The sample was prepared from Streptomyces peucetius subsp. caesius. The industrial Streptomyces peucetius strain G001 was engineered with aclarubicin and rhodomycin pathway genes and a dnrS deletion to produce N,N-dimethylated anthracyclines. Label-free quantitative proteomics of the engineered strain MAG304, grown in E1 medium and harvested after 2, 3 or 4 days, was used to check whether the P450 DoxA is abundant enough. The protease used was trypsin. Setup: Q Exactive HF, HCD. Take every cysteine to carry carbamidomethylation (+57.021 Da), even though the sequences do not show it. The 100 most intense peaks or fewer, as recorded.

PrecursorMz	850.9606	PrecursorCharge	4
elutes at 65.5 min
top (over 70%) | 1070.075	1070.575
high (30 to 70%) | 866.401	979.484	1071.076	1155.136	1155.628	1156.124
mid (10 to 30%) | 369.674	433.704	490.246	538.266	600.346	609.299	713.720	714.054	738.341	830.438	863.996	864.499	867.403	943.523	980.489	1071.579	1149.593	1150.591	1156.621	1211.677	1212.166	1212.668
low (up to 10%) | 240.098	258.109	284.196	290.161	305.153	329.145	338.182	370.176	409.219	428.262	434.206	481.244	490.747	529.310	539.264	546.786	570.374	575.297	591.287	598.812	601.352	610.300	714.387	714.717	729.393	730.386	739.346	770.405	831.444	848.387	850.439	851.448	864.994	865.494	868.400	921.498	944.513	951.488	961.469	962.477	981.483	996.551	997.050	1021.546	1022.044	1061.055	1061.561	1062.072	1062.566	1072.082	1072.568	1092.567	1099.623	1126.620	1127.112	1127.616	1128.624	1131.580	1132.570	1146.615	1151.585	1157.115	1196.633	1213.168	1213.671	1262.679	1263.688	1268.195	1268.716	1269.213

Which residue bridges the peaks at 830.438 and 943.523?
The gap comes to 113.085. The residue that fits is leucine or isoleucine (L/I), residue mass 113.084.

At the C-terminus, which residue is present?
It is arginine (R).

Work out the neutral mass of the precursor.
3399.813 Da; that is (m/z − 1.00728) times 4.

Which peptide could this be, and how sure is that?
HSLAEAEQLLGLPAEDVRELTGKLTEATGPVR (0.99)

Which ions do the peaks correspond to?
ion	m/z
y4+	428.262
y5+	529.310
y6+	600.346
y7+	729.393
y8+	830.438
y9+	943.523
y16++	863.996
y17++	921.498
y19++	1021.546
y20++	1070.075
y20+++	713.720
y21++	1126.620
y22++	1155.136
y23++	1211.677
b3+	338.182
b4+	409.219
b5+	538.266
b6+	609.299
b6++	305.153
b7+	738.341
b7++	369.674
b8+	866.401
b8++	433.704
b9+	979.484
b9++	490.246
b10+	1092.567
b10++	546.786
b11+	1149.593
b11++	575.297
b12+	1262.679
y20-NH3++	1061.561
y22-NH3++	1146.615
b6-H2O+	591.287
b8-H2O+	848.387
b9-H2O+	961.469
b9-H2O++	481.244
b11-H2O+	1131.580
b11-NH3+	1132.570
a9+	951.488
internal-EQ-H2O	240.098
internal-EQ	258.109
internal-LLG	284.196
internal-AEQ	329.145
b7++ 13C	370.176
b8++ 13C	434.206
b9++ 13C	490.747
y6+ 13C	601.352
b6+ 13C	610.300
y20+++ 13C	714.054
y20+++ 13C2	714.387
y20+++ 13C3	714.717
b7+ 13C	739.346
y8+ 13C	831.444
y16++ 13C	864.499
y16++ 13C2	864.994
y16++ 13C3	865.494
b8+ 13C	867.403
b8+ 13C2	868.400
b9-H2O+ 13C	962.477
b9+ 13C	980.489
y19++ 13C	1022.044
y20-NH3++ 13C	1062.072
y20-NH3++ 13C2	1062.566
y20++ 13C	1070.575
y20++ 13C2	1071.076
y20++ 13C3	1071.579
y21++ 13C	1127.112
y21++ 13C2	1127.616
b11+ 13C	1150.591
b11+ 13C2	1151.585
y22++ 13C	1155.628
y22++ 13C2	1156.124
y22++ 13C3	1156.621
b12+ 13C	1263.688

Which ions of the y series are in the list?
y4, y5, y6, y7, y8, y9, y16, y17, y19, y20, y21, y22 and y23.

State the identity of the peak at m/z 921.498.
The peak at m/z 921.498 comes from y17++, that is, the last 17 residues (DVRELTGKLTEATGPVR), charge 2+.